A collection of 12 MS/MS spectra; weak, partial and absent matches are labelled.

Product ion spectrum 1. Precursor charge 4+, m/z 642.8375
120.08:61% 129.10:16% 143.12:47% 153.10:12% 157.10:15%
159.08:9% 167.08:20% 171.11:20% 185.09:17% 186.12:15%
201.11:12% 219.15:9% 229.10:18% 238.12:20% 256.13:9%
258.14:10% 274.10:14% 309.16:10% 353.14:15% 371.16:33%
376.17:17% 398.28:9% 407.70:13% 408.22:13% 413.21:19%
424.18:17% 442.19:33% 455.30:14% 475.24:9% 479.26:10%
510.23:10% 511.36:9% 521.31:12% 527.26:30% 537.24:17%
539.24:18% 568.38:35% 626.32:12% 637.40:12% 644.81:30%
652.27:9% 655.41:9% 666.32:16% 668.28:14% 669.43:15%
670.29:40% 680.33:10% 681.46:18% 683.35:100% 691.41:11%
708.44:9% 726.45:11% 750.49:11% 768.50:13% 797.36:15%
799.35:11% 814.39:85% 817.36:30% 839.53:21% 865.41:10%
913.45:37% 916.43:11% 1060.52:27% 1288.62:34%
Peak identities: 683.35 is y6+, 814.39 is y7+, 120.08 is immonium F, 913.45 is y8+, 1288.62 is y11+, 371.16 is int(PSAD), 442.19 is int(PSADA), 644.81 is y11++, 527.26 is y4+, 1060.52 is y9+, 238.12 is int(SAP-H2O), 167.08 is int(PS-H2O), 413.21 is y3+, 539.24 is int(PSADAP), 229.10 is int(PM), 376.17 is int(PMF), 185.09 is int(PS), 666.32 is y6-NH3+, 129.10 is y1-H2O+, 797.36 is y7-NH3+, 157.10 is int(GV), 274.10 is int(SAD), 407.70 is y7++, 201.11 is int(PM-CO), 626.32 is y5+, 865.41 is y16++, 510.23 is y4-NH3+, 680.33 is y12++, 258.14 is y2-H2O+, 159.08 is int(SA), 256.13 is int(SAP)
Peptide matches:
#1 AKRVIISAPSADAPMFVMGVNHEK, probability 99%
Formula: C113H186N32O32S2
Species: Homo sapiens
Residues the ladder does not order: A1-A8, P9-D12, P14-M15, H22-K24

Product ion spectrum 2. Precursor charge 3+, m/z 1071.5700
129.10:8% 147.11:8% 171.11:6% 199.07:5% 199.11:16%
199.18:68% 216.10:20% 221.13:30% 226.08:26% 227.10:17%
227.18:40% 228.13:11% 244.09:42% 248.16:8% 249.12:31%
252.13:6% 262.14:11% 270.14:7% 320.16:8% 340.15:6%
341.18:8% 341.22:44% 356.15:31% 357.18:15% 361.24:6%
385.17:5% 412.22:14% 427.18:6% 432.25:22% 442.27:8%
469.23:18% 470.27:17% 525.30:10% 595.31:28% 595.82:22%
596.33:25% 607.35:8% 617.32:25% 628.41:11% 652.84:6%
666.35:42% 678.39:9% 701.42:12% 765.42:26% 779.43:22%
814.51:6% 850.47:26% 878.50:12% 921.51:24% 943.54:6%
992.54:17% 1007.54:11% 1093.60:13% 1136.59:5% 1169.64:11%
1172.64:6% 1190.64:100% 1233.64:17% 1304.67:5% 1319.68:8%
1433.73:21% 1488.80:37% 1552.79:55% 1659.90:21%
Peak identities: 1190.64 is y12+, 244.09 is int(DAG), 666.35 is y6+, 595.31 is y5+, 850.47 is y8+, 596.33 is y12++ isotope, 921.51 is y9+, 779.43 is y7+, 595.82 is y12++, 432.25 is y4+, 1433.73 is y14+, 216.10 is b2+, 992.54 is y10+, 412.22 is int(PTAAA), 262.14 is y2+, 525.30 is int(PTAAAL), 1319.68 is y13+, 147.11 is y1+, 341.18 is int(PTAA), 129.10 is y1-H2O+, 270.14 is int(PTA), 252.13 is int(PTA-H2O), 1172.64 is y12-H2O+
Peptide matches:
#1 [+43.0058]-ATKDAGQISGLNVLRVINEPTAAALAYGLDK, probability 85%
Formula: C140H234N40O46
Species: Homo sapiens
Residues the ladder does not order: A1-T2, K3-I17, P20-T21, G28-L29

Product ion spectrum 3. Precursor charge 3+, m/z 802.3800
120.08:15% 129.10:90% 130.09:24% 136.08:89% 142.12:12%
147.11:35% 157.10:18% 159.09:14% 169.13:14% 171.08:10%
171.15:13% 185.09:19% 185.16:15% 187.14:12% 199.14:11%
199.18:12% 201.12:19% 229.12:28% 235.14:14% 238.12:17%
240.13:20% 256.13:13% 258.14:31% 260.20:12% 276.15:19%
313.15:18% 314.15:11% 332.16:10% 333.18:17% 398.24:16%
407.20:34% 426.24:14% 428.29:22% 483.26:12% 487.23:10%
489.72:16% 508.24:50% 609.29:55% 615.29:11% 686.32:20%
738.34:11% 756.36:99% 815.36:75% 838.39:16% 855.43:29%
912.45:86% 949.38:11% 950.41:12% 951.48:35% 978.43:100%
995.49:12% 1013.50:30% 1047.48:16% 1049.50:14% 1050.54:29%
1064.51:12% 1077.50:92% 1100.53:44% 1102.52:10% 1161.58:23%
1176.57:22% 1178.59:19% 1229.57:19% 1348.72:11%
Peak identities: 978.43 is b9+, 756.36 is y6+, 1077.50 is b10+, 129.10 is y1-H2O+, 136.08 is immonium Y, 912.45 is y8+, 815.36 is b8+, 609.29 is y5+, 508.24 is y4+, 1100.53 is y10+, 147.11 is y1+, 407.20 is y3+, 258.14 is y2-H2O+, 1013.50 is y9+, 855.43 is y7+, 229.12 is int(VE), 130.09 is y1-NH3+, 1176.57 is b11+, 686.32 is b7+, 1229.57 is y11+, 276.15 is y2+, 201.12 is int(VE-CO), 157.10 is int(GV), 489.72 is b9++, 838.39 is y7-NH3+, 120.08 is immonium F, 159.09 is immonium W, 1049.50 is a10+, 171.15 is int(VV-CO), 995.49 is y9-H2O+, 615.29 is b6+, 199.14 is int(VV), 487.23 is b4+
Peptide matches:
#1 KWGDAGAEYVVESTGVFTTMEK, probability 99%
Formula: C107H161N25O36S
Species: Homo sapiens
Residues the ladder does not order: K1-D4, A5-G6

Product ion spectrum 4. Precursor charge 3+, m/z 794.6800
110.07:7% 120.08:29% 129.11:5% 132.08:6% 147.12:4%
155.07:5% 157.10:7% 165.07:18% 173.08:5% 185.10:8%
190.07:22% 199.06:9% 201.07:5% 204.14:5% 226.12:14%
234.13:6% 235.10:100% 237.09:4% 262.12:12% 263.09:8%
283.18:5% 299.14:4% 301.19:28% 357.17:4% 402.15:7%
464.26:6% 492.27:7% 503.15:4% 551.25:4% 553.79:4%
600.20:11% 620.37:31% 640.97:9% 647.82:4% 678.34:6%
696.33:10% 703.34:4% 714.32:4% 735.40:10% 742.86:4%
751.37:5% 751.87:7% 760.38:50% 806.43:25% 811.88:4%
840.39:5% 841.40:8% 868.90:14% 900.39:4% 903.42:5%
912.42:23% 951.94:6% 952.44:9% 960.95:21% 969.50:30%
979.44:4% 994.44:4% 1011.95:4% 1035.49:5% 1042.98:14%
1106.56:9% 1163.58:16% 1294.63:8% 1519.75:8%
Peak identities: 120.08 is immonium F, 952.44 is y8-NH3+, 110.07 is immonium H, 840.39 is y14++, 647.82 is y11++
Peptide matches:
#1 FPC[+57.0215]PSGGC[+57.0215]PQMGHYADRYPGK, probability 60%

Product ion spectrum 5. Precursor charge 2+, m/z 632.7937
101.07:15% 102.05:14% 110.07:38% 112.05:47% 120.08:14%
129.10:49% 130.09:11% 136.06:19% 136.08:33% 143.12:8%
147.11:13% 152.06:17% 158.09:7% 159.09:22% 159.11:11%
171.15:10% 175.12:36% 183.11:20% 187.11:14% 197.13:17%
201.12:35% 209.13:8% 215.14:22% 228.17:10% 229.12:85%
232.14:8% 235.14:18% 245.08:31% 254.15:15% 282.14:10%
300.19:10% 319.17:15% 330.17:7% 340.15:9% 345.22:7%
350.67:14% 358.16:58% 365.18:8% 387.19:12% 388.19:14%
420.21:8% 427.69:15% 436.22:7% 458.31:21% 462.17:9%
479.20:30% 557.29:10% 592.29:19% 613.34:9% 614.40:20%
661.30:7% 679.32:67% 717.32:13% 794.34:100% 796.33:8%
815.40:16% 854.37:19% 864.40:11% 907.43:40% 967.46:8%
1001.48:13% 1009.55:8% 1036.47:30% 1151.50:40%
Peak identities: 794.34 is y7+, 229.12 is b2+, 679.32 is y6+, 358.16 is b3+, 907.43 is y8+, 1151.50 is y10+, 175.12 is y1+, 201.12 is a2+, 245.08 is int(DE), 479.20 is y4+, 1036.47 is y9+, 592.29 is y5+, 319.17 is y3+, 102.05 is immonium E, 340.15 is b3-H2O+, 462.17 is y4-NH3+, 158.09 is y1-NH3+, 330.17 is a3+
Peptide matches:
#1 IDEIDSLC[+57.0215]GSR, probability 99%
Formula: C50H85N15O21S
Species: Homo sapiens
Residues the ladder does not order: G9-S10

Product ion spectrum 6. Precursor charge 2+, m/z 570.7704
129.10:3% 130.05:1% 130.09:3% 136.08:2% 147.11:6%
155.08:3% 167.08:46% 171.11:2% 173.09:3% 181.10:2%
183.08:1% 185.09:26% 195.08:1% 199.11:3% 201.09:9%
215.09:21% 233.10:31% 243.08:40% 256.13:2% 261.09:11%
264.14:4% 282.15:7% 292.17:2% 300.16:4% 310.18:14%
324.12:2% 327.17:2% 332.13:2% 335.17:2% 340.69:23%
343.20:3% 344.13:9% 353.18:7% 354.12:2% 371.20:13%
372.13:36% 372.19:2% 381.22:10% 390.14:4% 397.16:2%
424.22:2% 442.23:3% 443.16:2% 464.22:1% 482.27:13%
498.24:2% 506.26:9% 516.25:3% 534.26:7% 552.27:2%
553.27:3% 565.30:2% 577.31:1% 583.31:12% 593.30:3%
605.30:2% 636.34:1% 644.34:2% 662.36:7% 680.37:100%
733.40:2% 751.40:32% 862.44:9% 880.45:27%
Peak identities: 680.37 is y6+, 243.08 is b2-H2O+, 372.13 is b3-H2O+, 751.40 is y7+, 233.10 is a2+, 880.45 is y8+, 340.69 is y6++, 310.18 is y2+, 371.20 is int(APTT), 482.27 is y4+, 583.31 is y5+, 261.09 is b2+, 381.22 is y3+, 201.09 is int(EA), 862.44 is y8-H2O+, 534.26 is int(PTTAY), 282.15 is int(PTT-H2O), 662.36 is y6-H2O+, 147.11 is y1+, 300.16 is int(PTT), 390.14 is b3+, 129.10 is y1-H2O+, 199.11 is int(PT), 173.09 is int(TA), 130.09 is y1-NH3+, 155.08 is int(TA-H2O), 136.08 is immonium Y, 171.11 is int(PT-CO), 733.40 is y7-H2O+, 443.16 is b4-H2O+, 565.30 is y5-H2O+, 181.10 is int(PT-H2O), 332.13 is int(MEA), 292.17 is y2-H2O+, 183.08 is int(EA-H2O)
Peptide matches:
#1 EMEAPTTAYK, probability 99%
Formula: C49H77N11O18S
Species: Homo sapiens
Residues the ladder does not order: E1-M2

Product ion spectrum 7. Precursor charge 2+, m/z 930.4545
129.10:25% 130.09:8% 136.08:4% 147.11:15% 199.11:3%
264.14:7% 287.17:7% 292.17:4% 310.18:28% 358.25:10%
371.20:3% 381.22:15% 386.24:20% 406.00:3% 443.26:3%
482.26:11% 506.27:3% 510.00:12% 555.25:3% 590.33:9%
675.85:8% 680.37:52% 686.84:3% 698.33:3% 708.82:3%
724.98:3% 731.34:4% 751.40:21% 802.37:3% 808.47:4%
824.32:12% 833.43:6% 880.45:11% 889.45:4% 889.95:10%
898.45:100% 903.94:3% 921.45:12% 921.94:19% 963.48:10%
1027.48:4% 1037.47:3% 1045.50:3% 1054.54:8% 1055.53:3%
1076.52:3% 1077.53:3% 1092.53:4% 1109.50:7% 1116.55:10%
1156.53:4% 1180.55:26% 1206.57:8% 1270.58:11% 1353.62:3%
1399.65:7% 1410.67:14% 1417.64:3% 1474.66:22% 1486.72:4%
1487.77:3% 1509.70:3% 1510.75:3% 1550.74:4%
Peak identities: 898.45 is p-CH4SO++, 680.37 is y6+, 310.18 is y2+, 1180.55 is b11+, 129.10 is y1-H2O+, 1474.66 is y13+, 751.40 is y7+, 386.24 is b4+, 921.94 is p-NH3++, 147.11 is y1+, 381.22 is y3+, 1410.67 is y13-CH4SO+, 921.45 is p-H2O++, 1270.58 is y11+, 880.45 is y8+, 482.26 is y4+, 1116.55 is b11-CH4SO+, 963.48 is y9-CH4SO+, 358.25 is a4+, 590.33 is b6+, 1206.57 is y11-CH4SO+, 130.09 is y1-NH3+, 287.17 is b3+, 1109.50 is b10+, 833.43 is b8+, 731.34 is b14-H2O++, 1156.53 is y10+, 292.17 is y2-H2O+, 1550.74 is b15+, 136.08 is immonium Y, 1486.72 is b15-CH4SO+, 1027.48 is y9+, 1092.53 is y10-CH4SO+, 443.26 is b5+, 1045.50 is b10-CH4SO+, 371.20 is int(APTT), 1417.64 is y12+, 199.11 is b2-NH3+, 555.25 is b10++
Peptide matches:
#1 KSAVGFNEM[+15.9949]EAPTTAYK, probability 99%
Formula: C81H126N20O28S
Species: Homo sapiens
Residues the ladder does not order: K1-A3, P12-T13

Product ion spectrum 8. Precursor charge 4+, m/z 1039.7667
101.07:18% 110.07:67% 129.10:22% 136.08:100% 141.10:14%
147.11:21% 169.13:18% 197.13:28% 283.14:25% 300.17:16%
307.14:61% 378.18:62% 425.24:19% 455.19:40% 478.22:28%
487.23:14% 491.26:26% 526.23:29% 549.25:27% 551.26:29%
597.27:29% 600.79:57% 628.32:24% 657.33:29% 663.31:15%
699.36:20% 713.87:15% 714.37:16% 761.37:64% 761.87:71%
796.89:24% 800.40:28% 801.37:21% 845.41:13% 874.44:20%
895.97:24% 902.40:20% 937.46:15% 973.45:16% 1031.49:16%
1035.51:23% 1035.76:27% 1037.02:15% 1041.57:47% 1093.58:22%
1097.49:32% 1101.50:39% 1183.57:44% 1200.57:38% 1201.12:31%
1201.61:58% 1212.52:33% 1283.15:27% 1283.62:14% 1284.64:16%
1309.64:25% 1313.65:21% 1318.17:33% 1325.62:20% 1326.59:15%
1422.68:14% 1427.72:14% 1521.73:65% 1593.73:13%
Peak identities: 136.08 is immonium Y, 761.87 is y13++ isotope, 110.07 is immonium H, 1521.73 is y13+, 761.37 is y13++, 378.18 is y3+, 307.14 is y2+, 1183.57 is y22++, 455.19 is b4+, 1101.50 is b11+, 1200.57 is b12+, 1318.17 is b26++, 1212.52 is y10+, 1097.49 is y9+, 1201.12 is b24++, 597.27 is b6+, 526.23 is b5+, 197.13 is int(PV), 800.40 is y7+, 1035.76 is p-NH3++++ isotope, 549.25 is y9++, 491.26 is y4+, 1309.64 is b26-NH3++, 283.14 is int(PGQ), 628.32 is y5+, 895.97 is b17++, 796.89 is y14++, 1035.51 is p-NH3++++, 1093.58 is b21++, 129.10 is y1-H2O+, 147.11 is y1+, 1313.65 is b13+, 801.37 is b8+, 699.36 is y6+, 1325.62 is y11+, 902.40 is b9+, 425.24 is int(PVLD), 169.13 is int(PV-CO), 101.07 is immonium Q, 973.45 is b10+, 1037.02 is b20++, 663.31 is y11++, 937.46 is y8+
Peptide matches:
#1 PPMEAAGFTAQVIILNHPGQISAGYAPVLDC[+57.0215]HTAHIAC[+57.0215]K, probability 99%
Formula: C184H287N51O53S3
Species: Homo sapiens
Residues the ladder does not order: P1-E4, G7-F8, I14-H17, P18-Q20, S22-G24, P27-V28

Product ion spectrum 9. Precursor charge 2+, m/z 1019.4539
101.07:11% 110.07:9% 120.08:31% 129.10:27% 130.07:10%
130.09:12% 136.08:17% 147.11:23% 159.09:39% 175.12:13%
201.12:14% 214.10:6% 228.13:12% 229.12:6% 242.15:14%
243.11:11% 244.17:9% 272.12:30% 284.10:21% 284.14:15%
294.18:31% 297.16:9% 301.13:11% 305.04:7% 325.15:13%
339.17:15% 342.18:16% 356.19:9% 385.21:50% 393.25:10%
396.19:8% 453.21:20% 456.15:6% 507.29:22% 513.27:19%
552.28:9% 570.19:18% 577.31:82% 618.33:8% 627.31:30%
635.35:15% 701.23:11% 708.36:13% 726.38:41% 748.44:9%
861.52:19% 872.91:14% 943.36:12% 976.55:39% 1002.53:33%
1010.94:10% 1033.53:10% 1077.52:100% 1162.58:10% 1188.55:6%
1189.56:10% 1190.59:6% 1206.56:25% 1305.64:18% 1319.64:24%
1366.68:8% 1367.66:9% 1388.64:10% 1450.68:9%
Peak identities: 1077.52 is y9+, 577.31 is y4+, 159.09 is immonium W, 294.18 is y2+, 120.08 is immonium F, 129.10 is y1-H2O+, 1206.56 is y10+, 1319.64 is y11+, 147.11 is y1+, 284.10 is b2-NH3+, 570.19 is b5-NH3+, 284.14 is int(PW), 708.36 is y5+, 943.36 is b8-NH3+, 130.09 is y1-NH3+, 701.23 is b6-NH3+, 301.13 is b2+, 1189.56 is y10-H2O+ isotope, 1450.68 is y12+, 456.15 is b4-NH3+, 1188.55 is y10-H2O+
Peptide matches:
#1 WNGDNMLEPSANMPWFK with an M+1 precursor, probability 90%
Formula: C92H129N23O26S2
Residues the ladder does not order: W1-N2, G3-N5, P9-N12, P14-W15

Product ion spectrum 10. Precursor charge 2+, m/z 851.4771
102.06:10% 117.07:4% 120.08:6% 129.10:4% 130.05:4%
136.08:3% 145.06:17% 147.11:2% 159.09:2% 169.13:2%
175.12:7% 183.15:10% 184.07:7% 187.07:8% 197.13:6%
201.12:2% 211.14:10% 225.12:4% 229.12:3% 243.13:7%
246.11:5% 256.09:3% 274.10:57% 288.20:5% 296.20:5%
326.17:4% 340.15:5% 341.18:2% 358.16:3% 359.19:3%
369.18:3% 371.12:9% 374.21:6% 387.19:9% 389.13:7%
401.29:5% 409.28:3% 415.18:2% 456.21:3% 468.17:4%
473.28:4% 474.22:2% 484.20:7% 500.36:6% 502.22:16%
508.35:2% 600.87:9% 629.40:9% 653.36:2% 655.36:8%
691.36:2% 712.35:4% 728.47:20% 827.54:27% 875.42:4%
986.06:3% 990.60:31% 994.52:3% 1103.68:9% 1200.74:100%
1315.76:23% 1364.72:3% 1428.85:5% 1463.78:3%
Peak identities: 1200.74 is y10+, 274.10 is b3+, 990.60 is y8+, 827.54 is y7+, 1315.76 is y11+, 728.47 is y6+, 145.06 is b2+, 502.22 is b5+, 211.14 is int(PL), 102.06 is immonium E, 183.15 is int(PL-CO), 387.19 is b4+, 1103.68 is y9+, 629.40 is y5+, 600.87 is y10++, 187.07 is int(GE), 175.12 is y1+, 484.20 is b5-H2O+, 243.13 is int(EL), 374.21 is int(PLY), 500.36 is y4+, 340.15 is int(ELD-H2O), 1428.85 is y12+, 288.20 is y2+, 246.11 is a3+, 401.29 is y3+, 875.42 is b8+, 326.17 is int(LDP), 712.35 is b7+, 473.28 is int(PLYV), 225.12 is int(EL-H2O), 117.07 is a2+, 359.19 is a4+, 229.12 is int(LD), 136.08 is immonium Y, 256.09 is b3-H2O+, 369.18 is b4-H2O+, 358.16 is int(ELD), 474.22 is a5+, 415.18 is int(GELD), 201.12 is int(LD-CO)
Peptide matches:
#1 SGELDPLYVVEVLLR, probability 99%
Formula: C78H128N18O24
Species: Homo sapiens
Residues the ladder does not order: S1-G2

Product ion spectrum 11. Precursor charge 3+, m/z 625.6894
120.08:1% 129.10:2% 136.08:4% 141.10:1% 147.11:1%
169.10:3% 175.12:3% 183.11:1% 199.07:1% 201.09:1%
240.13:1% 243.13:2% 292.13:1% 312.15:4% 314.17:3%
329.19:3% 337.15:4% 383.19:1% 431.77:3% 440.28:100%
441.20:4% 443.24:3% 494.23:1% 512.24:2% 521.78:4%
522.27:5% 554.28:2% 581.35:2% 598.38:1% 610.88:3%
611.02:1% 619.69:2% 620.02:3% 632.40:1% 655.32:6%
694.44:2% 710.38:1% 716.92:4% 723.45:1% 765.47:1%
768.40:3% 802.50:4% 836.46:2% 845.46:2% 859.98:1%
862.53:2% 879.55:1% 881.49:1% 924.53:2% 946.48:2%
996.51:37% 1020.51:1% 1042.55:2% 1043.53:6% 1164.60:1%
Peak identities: 440.28 is y8++, 996.51 is b9+, 655.32 is b6+, 716.92 is y13++, 431.77 is y8-NH3++, 329.19 is y3+, 610.88 is y11++, 620.02 is p-NH3+++, 169.10 is int(PA), 175.12 is y1+, 768.40 is b7+, 443.24 is b4+, 581.35 is y5-NH3+, 619.69 is p-H2O+++, 862.53 is y8-NH3+, 694.44 is y6-NH3+, 554.28 is int(PDIID), 879.55 is y8+, 765.47 is y7-NH3+, 598.38 is y5+, 881.49 is b8+, 141.10 is int(PA-CO), 1164.60 is b11+
Peptide matches:
#1 ATNRPDIIDPAILRPGR, probability 70%
#2 ATNRPDLLDPALLRPGR, probability 30%
I/L variants: identical fragment masses.

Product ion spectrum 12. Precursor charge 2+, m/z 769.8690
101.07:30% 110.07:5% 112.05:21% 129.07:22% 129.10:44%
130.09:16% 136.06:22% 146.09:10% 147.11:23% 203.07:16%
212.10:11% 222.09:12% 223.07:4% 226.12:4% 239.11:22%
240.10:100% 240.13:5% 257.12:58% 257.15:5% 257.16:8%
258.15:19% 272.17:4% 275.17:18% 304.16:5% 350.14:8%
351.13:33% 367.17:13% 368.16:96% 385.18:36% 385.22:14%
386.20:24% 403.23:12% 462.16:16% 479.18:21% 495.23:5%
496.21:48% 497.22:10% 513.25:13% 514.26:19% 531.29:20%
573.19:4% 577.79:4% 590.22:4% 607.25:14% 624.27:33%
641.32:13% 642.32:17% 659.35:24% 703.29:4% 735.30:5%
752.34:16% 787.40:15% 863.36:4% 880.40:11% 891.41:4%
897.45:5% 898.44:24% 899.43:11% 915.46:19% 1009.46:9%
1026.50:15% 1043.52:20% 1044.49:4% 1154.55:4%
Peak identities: 240.10 is b2+, 368.16 is b3+, 257.12 is int(QQ), 496.21 is b4+, 129.10 is y1-H2O+, 624.27 is b5+, 351.13 is b3-NH3+, 101.07 is immonium Q, 659.35 is y5+, 386.20 is y3-NH3+, 898.44 is y7-NH3+, 147.11 is y1+, 479.18 is b4-NH3+, 531.29 is y4+, 1043.52 is y8+, 514.26 is y4-NH3+, 258.15 is y2-NH3+, 915.46 is y7+, 275.17 is y2+, 642.32 is y5-NH3+, 130.09 is y1-NH3+, 752.34 is b6+, 787.40 is y6+, 1026.50 is y8-NH3+, 607.25 is b5-NH3+, 385.22 is y3-H2O+, 403.23 is y3+, 222.09 is b2-H2O+, 212.10 is a2+, 257.16 is y2-H2O+, 350.14 is b3-H2O+, 735.30 is b6-NH3+, 1154.55 is y9-NH3+, 863.36 is b7-NH3+, 223.07 is b2-NH3+
Peptide matches:
#1 [-17.0265]-QQQQQQQQQQQK, probability 99%
Formula: C61H99N23O24
Residues the ladder does not order: Q1-Q2

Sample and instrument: Taxon: Homo sapiens. Fragmentation technique: HCD.